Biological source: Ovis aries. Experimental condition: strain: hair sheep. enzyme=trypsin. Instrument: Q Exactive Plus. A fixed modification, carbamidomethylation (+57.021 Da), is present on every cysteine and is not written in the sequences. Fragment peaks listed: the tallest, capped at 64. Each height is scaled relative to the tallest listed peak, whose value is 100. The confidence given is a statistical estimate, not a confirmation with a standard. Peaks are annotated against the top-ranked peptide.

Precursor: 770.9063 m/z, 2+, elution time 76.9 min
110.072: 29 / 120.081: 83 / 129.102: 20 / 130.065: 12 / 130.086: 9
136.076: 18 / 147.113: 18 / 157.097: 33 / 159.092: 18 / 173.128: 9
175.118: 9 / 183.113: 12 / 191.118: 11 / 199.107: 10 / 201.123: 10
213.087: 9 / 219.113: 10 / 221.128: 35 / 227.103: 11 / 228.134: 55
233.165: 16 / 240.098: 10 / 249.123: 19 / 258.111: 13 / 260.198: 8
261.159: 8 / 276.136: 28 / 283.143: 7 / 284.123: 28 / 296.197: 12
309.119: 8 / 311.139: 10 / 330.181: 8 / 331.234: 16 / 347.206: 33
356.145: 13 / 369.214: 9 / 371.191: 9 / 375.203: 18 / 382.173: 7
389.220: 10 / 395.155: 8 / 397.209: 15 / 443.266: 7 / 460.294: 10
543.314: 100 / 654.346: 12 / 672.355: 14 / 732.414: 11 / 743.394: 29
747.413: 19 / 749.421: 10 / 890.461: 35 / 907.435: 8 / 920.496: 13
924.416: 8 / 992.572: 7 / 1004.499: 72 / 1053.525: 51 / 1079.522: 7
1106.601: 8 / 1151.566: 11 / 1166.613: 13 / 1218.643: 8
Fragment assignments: 120.081 is Imm-F; 129.102 is a2; 130.086 is y1-NH3; 136.076 is Imm-Y; 147.113 is y1; 157.097 is b2; 191.118 is int(AF-CO); 199.107 is int(EP-CO); 213.087 is int(PD); 219.113 is int(AF); 227.103 is int(EP); 228.134 is b3; 233.165 is int(FI-CO); 260.198 is y2; 261.159 is int(FI); 276.136 is int(GAF); 283.143 is int(YF-CO); 284.123 is int(PDA); 311.139 is int(YF); 331.234 is y3; 347.206 is a4; 375.203 is b4; 389.220 is int(GAFI); 397.209 is int(PDAL); 543.314 is y5; 654.346 is y6-H2O; 672.355 is y6; 743.394 is y7; 890.461 is y8; 1053.525 is y9; 1166.613 is y10
Best hit: VGAFIYFAEPDALK
Probability: 0.99
PTMs: none
Calculated mass: 1539.7973 Da
Explained intensity: 62%
Cleavages seen: 11 of 13
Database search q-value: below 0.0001
Order not fixed by the main ion series: V1-G2, P10-D11